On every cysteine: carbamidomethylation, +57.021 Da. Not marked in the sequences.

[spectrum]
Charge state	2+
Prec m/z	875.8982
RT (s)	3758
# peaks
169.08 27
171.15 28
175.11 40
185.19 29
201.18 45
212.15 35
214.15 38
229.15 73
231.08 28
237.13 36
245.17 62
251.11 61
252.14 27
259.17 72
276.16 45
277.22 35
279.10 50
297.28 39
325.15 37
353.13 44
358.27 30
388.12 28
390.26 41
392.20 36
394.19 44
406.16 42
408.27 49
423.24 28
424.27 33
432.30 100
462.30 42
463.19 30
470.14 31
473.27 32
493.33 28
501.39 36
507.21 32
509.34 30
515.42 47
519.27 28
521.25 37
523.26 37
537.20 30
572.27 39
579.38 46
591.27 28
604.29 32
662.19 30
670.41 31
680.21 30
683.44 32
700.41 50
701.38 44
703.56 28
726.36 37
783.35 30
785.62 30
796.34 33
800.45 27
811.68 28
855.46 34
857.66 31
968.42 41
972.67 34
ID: IDYDEFLEFM[Oxidation]KGVE - high
Calculated monoisotopic mass: 1749.7808 Da
Precursor mass error: +0.6 ppm
Explained intensity: 19%
Backbone bonds with an ion: 8 of 13
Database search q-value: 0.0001
Source protein: Troponin C, slow skeletal and cardiac muscles (Tnnc1, P19123)
Residues: 148-161
Protein's organism: Mus musculus
Neutral mass: 1749.782 Da
Order not shown by the fragments: I1-D2, E5-F6, K11-E14
Assignments: 201.18 -> a2; 229.15 -> b2; 392.20 -> b3; 432.30 -> y4; 507.21 -> b4; 579.38 -> y5; 726.36 -> y6; 783.35 -> b6; 855.46 -> y7; 968.42 -> y8

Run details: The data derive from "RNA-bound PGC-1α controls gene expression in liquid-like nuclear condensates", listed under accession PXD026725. The analysed material came from Mus musculus. Digestion was done with trypsin. Fragments were measured at unit resolution, so match them within 0.5 m/z.